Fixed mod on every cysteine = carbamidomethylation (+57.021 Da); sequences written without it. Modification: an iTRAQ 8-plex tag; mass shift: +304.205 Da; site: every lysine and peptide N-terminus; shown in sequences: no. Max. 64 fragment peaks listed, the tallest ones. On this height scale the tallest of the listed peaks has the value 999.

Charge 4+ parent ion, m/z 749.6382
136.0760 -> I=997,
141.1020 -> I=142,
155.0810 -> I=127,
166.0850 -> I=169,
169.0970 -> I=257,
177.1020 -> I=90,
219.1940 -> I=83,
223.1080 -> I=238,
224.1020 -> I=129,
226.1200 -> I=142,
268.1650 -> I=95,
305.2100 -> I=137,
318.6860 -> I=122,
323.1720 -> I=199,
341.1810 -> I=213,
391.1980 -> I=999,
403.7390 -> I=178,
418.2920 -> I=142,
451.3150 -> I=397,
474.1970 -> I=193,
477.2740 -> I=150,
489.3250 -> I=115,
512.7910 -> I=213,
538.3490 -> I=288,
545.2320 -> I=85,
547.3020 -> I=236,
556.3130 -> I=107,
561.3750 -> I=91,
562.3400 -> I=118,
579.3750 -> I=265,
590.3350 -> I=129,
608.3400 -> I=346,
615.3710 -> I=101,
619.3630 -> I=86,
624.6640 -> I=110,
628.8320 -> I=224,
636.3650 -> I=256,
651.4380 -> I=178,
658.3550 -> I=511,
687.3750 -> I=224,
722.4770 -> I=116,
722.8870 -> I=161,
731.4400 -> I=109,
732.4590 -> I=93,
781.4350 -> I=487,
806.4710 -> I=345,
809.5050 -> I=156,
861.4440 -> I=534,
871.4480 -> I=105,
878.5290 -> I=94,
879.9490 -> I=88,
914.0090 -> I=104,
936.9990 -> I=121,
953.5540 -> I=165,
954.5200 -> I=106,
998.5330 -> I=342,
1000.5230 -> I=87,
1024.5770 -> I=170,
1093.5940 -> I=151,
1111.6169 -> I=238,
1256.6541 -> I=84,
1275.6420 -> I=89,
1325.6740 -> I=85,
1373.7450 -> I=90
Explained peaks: imm Y at 136.0760 | y1 at 166.0850 | y2 at 223.1080 | internal-PAG at 226.1200 | internal-IPG at 268.1650 | intact tag at 305.2100 | internal-PGSV at 341.1810 | y4 at 391.1980 | b1 at 418.2920 | b2 at 489.3250 | b3 at 636.3650 | y7 at 658.3550 | b4-H2O at 731.4400 | b5 at 806.4710 | b6 at 953.5540 | y11 at 998.5330 | b7 at 1024.5770 | b8-H2O at 1093.5940 | b8 at 1111.6169 | b9-H2O at 1256.6541 | b10 at 1373.7450
Peptide call: LAM[Oxidation]LGFASYVANYYIPGSVPGLPAGF, probability 95%
Mods: oxidation on M3; Chemical formula: C136[13C]7H211N30[15N]O37S; Share of listed intensity explained: 44%; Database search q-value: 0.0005; Species: Phaeodactylum tricornutum; Observed mass: 2994.524 Da; Order taken from the database: L4-G5, Y9-V10, A11-I15, P16-V19, P20-L22, P23-A24

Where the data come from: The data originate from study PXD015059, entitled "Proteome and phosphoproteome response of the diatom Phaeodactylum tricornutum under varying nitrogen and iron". Sample from Phaeodactylum tricornutum. Conditions of this sample: material: cells. The digesting enzyme was trypsin. Recorded on LTQ Orbitrap Velos.